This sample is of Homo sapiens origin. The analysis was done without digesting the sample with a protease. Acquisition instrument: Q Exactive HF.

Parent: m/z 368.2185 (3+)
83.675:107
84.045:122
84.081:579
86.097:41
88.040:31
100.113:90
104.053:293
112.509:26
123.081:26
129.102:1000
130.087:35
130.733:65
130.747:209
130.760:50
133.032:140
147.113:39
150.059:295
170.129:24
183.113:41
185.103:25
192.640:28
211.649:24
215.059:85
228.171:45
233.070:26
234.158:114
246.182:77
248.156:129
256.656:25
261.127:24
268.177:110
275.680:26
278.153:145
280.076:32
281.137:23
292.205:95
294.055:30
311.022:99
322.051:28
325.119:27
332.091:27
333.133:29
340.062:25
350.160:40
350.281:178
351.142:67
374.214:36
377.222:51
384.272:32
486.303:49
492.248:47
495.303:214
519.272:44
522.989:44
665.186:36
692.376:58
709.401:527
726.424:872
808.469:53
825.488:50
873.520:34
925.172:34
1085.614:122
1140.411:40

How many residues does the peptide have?
It contains 9 residues.

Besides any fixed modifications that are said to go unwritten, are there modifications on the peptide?
None to report.

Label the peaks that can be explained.
84.05 [imm. Q-NH3], 84.08 [imm. K-NH3], 88.04 [imm. D], 104.05 [imm. M], 150.06 [y1], 192.64 [b3²⁺], 228.17 [internal VK], 248.16 [b4-NH3²⁺], 261.13 [y2-NH3], 268.18 [b2-NH3], 278.15 [y2], 377.22 [y3], 384.27 [b3], 492.25 [y4], 495.30 [b4-NH3], 709.40 [b6-NH3], 726.42 [b6], 808.47 [b7-NH3], 825.49 [b7]

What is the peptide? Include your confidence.
KRVQVDVKM
Match confidence: very high, 99%
Runners-up: nothing close

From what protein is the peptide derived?
Transcription intermediary factor 1-beta (TRIM28, Q13263), residues 289 to 297.

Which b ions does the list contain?
b3, b6 and b7.

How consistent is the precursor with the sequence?
Taking 368.2182 as the calculated m/z, the error equals +0.7 ppm.

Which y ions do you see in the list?
y1, y2, y3 and y4.